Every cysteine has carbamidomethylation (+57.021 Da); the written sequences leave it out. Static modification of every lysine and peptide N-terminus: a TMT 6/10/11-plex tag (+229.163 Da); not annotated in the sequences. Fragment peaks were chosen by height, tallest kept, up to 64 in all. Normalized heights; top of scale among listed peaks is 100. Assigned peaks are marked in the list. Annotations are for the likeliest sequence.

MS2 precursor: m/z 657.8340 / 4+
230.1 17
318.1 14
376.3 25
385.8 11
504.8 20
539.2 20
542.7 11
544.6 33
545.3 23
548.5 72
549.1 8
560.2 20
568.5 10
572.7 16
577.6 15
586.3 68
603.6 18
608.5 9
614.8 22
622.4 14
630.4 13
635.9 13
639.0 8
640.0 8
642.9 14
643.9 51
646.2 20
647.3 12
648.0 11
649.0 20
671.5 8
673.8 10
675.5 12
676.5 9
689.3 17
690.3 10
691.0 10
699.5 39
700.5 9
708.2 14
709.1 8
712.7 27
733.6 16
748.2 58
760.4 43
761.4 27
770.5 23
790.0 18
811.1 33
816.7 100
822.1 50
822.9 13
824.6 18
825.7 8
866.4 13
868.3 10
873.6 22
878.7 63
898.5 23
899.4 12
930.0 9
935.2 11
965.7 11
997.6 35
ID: unknown
Measured neutral mass: 2627.307 Da

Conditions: Organisms in this study: Homo sapiens and Mus musculus. Proteins were subjected to digestion with trypsin. Peptide fragmentation: CID. The fragment scans are low resolution (about ±0.5 m/z).